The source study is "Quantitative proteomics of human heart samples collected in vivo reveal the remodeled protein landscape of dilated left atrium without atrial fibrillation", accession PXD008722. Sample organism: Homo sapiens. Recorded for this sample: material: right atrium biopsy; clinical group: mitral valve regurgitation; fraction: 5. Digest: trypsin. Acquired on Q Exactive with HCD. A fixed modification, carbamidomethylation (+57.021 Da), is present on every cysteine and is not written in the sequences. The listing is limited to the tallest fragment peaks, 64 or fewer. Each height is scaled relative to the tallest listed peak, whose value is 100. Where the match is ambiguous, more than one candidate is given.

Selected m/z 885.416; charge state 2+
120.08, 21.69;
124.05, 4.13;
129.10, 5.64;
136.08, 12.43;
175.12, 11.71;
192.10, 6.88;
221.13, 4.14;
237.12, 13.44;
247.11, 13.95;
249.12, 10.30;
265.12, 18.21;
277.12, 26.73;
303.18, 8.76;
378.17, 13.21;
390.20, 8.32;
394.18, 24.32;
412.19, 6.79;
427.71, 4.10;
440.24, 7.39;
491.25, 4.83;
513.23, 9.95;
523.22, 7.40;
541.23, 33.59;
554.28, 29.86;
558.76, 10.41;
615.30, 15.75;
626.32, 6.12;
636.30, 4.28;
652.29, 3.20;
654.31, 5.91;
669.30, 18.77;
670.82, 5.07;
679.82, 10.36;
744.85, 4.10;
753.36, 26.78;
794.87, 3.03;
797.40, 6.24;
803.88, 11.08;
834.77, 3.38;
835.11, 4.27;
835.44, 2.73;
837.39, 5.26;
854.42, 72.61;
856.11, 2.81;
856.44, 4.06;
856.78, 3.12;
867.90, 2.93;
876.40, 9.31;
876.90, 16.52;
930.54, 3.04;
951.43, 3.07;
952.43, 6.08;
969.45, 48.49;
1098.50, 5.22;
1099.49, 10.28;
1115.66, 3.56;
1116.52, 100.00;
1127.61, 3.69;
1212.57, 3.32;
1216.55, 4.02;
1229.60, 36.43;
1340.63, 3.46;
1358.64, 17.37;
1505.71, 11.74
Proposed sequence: YTFEIFDGKDNHQR (99%)
Modifications: none | Chemical formula: C79H112N22O25 | Bonds covered: 13 of 13 | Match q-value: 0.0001 | Protein: Myomesin-2 (MYOM2, P54296) | Species: Homo sapiens
Peak assignments:
- 1116.52: y9+
- 854.42: y7+
- 969.45: y8+
- 1229.60: y10+
- 541.23: b4+
- 554.28: y4+
- 753.36: y12++
- 277.12: internal-FE
- 394.18: b3-H2O+
- 120.08: imm(F)
- 669.30: y5+
- 265.12: b2+
- 1358.64: y11+
- 876.90: precursor-NH3++
- 615.30: y10++
- 247.11: b2-H2O+
- 237.12: a2+
- 378.17: internal-TFE
- 136.08: imm(Y)
- 1505.71: y12+
- 175.12: y1+
- 803.88: y13++
- 558.76: y9++
- 679.82: y11++
- 249.12: internal-TF
- 1099.49: y9-NH3+
- 513.23: a4+
- 876.40: precursor-H2O++
- 303.18: y2+
- 390.20: internal-FEI
- 523.22: b4-H2O+
- 440.24: y3+
- 412.19: b3+
- 797.40: y6+
- 626.32: a5+
- 952.43: y8-NH3+
- 654.31: b5+
- 837.39: y7-NH3+
- 1098.50: y9-H2O+
- 670.82: y11-H2O++
- 491.25: internal-TFEI
- 636.30: b5-H2O+
- 221.13: internal-TF-CO
- 427.71: y7++
- 744.85: y12-NH3++
- 1216.55: b10+
- 1340.63: y11-H2O+
- 1212.57: y10-NH3+
- 951.43: y8-H2O+
- 794.87: y13-H2O++